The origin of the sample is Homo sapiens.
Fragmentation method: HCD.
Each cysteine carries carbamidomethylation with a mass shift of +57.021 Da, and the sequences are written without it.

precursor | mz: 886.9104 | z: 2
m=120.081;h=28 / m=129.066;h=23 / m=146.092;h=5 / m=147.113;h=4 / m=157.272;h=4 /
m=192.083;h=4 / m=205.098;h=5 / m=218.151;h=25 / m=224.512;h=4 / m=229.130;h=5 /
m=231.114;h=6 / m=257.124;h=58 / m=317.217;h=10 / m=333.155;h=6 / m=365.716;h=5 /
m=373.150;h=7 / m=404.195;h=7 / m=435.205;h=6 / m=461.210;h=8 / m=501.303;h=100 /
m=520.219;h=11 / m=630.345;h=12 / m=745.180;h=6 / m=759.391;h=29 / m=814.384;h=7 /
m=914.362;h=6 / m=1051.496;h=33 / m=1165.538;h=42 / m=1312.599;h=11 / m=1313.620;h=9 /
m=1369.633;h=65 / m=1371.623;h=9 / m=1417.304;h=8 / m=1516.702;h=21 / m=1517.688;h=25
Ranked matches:
1. GAQFGFNYEEEPSVAK (firm)
Calculated mass: 1771.8053 Da
Intensity explained: 80%
Protein's organism: Homo sapiens
Observed mass: 1771.806 Da
Order not shown by the fragments: G1-A2, Y8-E9, P12-S13
Annotated peaks: 147.113 y1; 218.151 y2; 317.217 y3; 501.303 y5; 630.345 y6; 759.391 y7; 1051.496 y9; 1165.538 y10; 1312.599 y11; 1369.633 y12; 1516.702 y13; 129.066 b2; 257.124 b3; 404.195 b4; 461.210 b5; 229.130 a3; 205.098 internal FG; 333.155 internal QFG; 120.081 F immonium